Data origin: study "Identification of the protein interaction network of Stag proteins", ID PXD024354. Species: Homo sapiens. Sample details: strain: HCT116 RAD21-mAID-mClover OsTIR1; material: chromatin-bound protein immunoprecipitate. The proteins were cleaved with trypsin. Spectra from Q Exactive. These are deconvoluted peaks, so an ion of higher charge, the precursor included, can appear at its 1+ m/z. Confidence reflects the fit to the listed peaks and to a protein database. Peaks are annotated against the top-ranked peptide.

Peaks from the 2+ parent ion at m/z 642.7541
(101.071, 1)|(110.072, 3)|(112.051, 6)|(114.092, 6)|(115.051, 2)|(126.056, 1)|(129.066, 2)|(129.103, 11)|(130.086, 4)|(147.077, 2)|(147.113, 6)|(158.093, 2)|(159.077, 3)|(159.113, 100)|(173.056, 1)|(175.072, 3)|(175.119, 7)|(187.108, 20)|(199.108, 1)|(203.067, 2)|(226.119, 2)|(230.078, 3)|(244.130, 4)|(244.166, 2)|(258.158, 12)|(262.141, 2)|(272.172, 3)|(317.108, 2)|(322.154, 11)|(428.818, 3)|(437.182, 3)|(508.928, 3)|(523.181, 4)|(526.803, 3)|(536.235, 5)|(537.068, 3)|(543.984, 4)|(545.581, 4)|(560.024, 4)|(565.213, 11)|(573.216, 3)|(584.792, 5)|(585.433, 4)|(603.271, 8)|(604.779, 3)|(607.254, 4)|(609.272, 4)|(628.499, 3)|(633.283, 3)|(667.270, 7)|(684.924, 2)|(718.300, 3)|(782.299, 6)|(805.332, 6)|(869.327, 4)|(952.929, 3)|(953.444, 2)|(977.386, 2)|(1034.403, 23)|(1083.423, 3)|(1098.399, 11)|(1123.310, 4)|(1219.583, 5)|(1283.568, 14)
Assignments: 175.119 y1 +R | 322.154 y2 +M(ox) | 437.182 y3 +D | 667.270 y5 +TE | 782.299 y6 +D | 869.327 y7 +S | 1098.399 y10 +GGD | 187.108 b2 +SV | 244.130 b3 +G | 158.093 y1-17 | 258.158 y2-64 | 603.271 y5-64 | 718.300 y6-64 | 805.332 y7-64 | 977.386 y9-64 | 1034.403 y10-64 | 226.119 b3-18 | 159.113 a2 | 115.051 int GG | 173.056 int GD | 175.072 int DS-28 | 203.067 int DS | 230.078 int GGD | 317.108 int GGDS
Proposed sequence: SVGGDSDTEDM(ox)R
Estimated probability: 99%
Next best: n/a
Modified residues: oxidation on M11; Monoisotopic mass: 1283.4936 Da; Precursor mass error: +0.1 ppm; Share of listed intensity explained: 60%; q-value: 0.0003; Organism: Homo sapiens; Precursor neutral mass: 1283.494 Da; Residues whose order the peaks leave open: S1-V2, G4-D5, T8-E9